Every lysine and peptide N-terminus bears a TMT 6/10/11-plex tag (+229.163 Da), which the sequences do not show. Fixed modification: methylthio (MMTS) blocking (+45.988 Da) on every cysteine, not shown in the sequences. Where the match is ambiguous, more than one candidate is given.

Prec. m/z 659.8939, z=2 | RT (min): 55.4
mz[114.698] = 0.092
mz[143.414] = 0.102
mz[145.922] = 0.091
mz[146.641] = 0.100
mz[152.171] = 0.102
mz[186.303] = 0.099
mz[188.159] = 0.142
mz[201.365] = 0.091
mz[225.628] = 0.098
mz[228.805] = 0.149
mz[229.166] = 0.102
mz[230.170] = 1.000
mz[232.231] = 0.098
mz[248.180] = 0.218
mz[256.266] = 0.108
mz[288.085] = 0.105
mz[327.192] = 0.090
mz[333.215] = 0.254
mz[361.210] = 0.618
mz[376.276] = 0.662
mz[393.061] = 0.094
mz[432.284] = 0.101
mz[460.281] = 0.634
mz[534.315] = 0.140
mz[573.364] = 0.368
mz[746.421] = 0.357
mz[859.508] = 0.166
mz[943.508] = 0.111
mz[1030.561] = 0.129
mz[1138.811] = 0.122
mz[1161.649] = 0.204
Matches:
  MVLSPADK (confidence 0.90)
Calculated mass: 1317.7732 Da
Cleavages seen: 4 of 7
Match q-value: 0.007
Observed mass: 1317.773 Da
Assigned peaks: 230.17: tag ion; 376.28: y1; 460.28: b2; 361.21: b1; 573.36: b3; 746.42: y5; 333.22: a1; 859.51: y6; 943.51: b7; 432.28: a2

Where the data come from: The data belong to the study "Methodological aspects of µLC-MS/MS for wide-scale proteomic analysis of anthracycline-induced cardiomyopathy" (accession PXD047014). Organism of origin: Oryctolagus cuniculus. LV myocardium lysed in SDC/urea, TCEP/MMTS, acetone precipitation, Lys-C/trypsin digestion, TMT 10-plex labelling and pooling, high-pH reversed-phase fractionation, microflow (HALO C18, 1 mm) or nanoflow LC on Q Exactive Plus, positive mode MS2. Experimental condition: strain: New Zealand White; material: left ventricular myocardium; tmt channels: daunorubicin-treated and saline control, 3 animals each. The sample was digested using trypsin. Fragmentation type: HCD.